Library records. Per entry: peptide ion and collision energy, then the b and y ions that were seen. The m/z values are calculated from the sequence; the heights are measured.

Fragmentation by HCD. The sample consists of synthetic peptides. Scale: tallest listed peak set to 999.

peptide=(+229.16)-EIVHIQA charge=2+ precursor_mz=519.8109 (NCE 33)
218.11 130 y2
331.20 50 y3
354.72 999 b4^2
359.21 40 b1
411.26 180 b5^2
468.26 20 y4
472.30 150 b2
475.29 250 b6^2
571.37 609 b3
708.42 470 b4
821.51 100 b5

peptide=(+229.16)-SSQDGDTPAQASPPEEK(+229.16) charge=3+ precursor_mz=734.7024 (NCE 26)
366.21 95 y4^2
376.28 32 y1
414.74 999 y5^2
458.25 74 y6^2
505.32 32 y2
532.29 21 b3
634.36 21 y3
641.85 53 y10^2
647.32 42 b4
731.41 210 y4
819.37 105 b6
828.47 641 y5
915.50 147 y6
920.42 463 b7
986.54 84 y7
1088.51 84 b9
1185.63 11 y9
1216.56 42 b10
1287.60 63 b11
1374.63 210 b12

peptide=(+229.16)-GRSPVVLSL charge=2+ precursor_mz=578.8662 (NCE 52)
132.10 817 y1
219.13 817 y2
287.19 363 b1
314.19 363 b4^2
363.73 999 b5^2
413.26 318 b6^2
443.29 545 b2
530.32 136 b3
627.38 363 b4
726.45 635 b5
825.51 136 b6

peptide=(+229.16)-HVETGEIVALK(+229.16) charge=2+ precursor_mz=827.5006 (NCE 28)
367.23 999 b1
376.28 729 y1
441.73 50 b6^2
466.30 689 b2
489.36 350 y2
498.27 70 b7^2
547.81 60 b8^2
560.40 490 y3
595.34 519 b3
659.47 330 y4
696.39 190 b4
753.41 80 b5
772.55 220 y5
882.45 390 b6
901.59 50 y6
958.61 280 y7
995.54 260 b7
1059.66 290 y8
1094.60 270 b8
1165.64 230 b9
1188.70 400 y9
1278.73 170 b10
1287.77 380 y10

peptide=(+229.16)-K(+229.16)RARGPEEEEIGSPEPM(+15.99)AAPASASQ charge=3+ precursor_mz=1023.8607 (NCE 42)
147.08 490 y1
234.11 709 y2
305.15 60 y3
392.18 80 y4
463.21 30 y5
485.84 50 b4^2
514.35 30 b5^2
560.27 500 y6
587.43 70 b1
627.40 300 b7^2
631.30 70 y7
691.92 220 b8^2
743.53 60 b2
756.44 270 b9^2
820.96 480 b10^2
877.50 90 b11^2
906.01 210 b12^2
949.53 270 b13^2
998.05 110 b14^2
1062.58 999 b15^2
1111.10 120 b16^2
1184.62 50 b17^2

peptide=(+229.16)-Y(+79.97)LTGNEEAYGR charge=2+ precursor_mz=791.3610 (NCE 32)
175.12 629 y1
232.14 420 y2
395.20 380 y3
466.24 999 y4
473.20 869 b1
586.28 490 b2
595.28 629 y5
687.33 320 b3
724.33 200 y6
744.35 170 b4
838.37 120 y7
858.40 370 b5
895.39 500 y8
987.44 539 b6
996.44 549 y9
1109.52 609 y10
1116.48 669 b7
1187.52 500 b8
1350.58 180 b9
1407.60 290 b10